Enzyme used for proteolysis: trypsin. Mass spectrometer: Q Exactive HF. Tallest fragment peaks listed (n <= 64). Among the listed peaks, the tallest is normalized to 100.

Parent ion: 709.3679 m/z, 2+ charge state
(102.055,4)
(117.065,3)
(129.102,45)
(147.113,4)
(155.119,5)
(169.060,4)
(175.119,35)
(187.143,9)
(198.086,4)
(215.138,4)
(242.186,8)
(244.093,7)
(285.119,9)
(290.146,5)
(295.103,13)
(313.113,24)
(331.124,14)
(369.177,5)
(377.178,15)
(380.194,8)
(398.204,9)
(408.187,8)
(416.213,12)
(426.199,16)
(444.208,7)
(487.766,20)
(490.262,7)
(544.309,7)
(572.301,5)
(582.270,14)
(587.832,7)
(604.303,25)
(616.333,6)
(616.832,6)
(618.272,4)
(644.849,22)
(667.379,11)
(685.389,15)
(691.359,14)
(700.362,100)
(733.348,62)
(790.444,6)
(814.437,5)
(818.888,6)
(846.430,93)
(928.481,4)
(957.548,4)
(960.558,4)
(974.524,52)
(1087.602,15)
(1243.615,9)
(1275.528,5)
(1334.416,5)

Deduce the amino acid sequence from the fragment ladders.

The uncharged mass of the precursor at m/z 709.3679 (2+) is 1416.721 Da.

y ions in order from the C-terminus, measured from water plus a proton (19.018):
y1 175.119: +156.101 = R
y2 290.146: +115.027 = D
y3 377.178: +87.032 = S
y4 490.262: +113.084 = L/I
y5 604.303: +114.041 = N
y6 733.348: +129.045 = E
y7 846.430: +113.082 = L/I
y8 974.524: +128.094 = K
y9 1087.602: +113.078 = L/I
End of the y ladder to MH+: 330.13 = an open gap

The b-ion series, read from the N-terminus, with a start of 1.007 (one proton):
b ion 244.093: +243.086 = possibly D + Q, or E + N, or G + W (order not shown)
b ion 331.124: +87.031 = S
b ion 444.208: +113.084 = L/I
b ion 572.301: +128.093 = K
b ion 685.389: +113.088 = L/I
b ion 814.437: +129.048 = E
b ion 928.481: +114.044 = N
b ion 1243.615: +315.134 = possibly E + W (order not shown)
Last b ion to whole peptide (MH+, less water): 156.10 = R

From these steps alone: <243.086>SLKLENLSDR. L is written for L/I.

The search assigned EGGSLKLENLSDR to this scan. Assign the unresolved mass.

243.086: EGG, 243.086 by calculation
Total: 1416.721 Da calculated, 1416.721 Da from the precursor.

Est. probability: 99%
Labelled peaks: {"175.12": "y1", "290.15": "y2", "377.18": "y3", "490.26": "y4", "604.30": "y5", "733.35": "y6", "846.43": "y7", "974.52": "y8", "487.77": "y8^2", "1087.60": "y9", "544.31": "y9^2", "587.83": "y10^2", "616.33": "y11^2", "644.85": "y12^2", "244.09": "b3", "331.12": "b4", "444.21": "b5", "572.30": "b6", "685.39": "b7", "814.44": "b8", "928.48": "b9", "1243.62": "b12", "169.06": "b2-18", "313.11": "b4-18", "426.20": "b5-18", "667.38": "b7-18", "102.06": "a1", "416.21": "a5", "700.36": "p-18^2", "242.19": "int LK", "616.83": "y11^2 isotope"}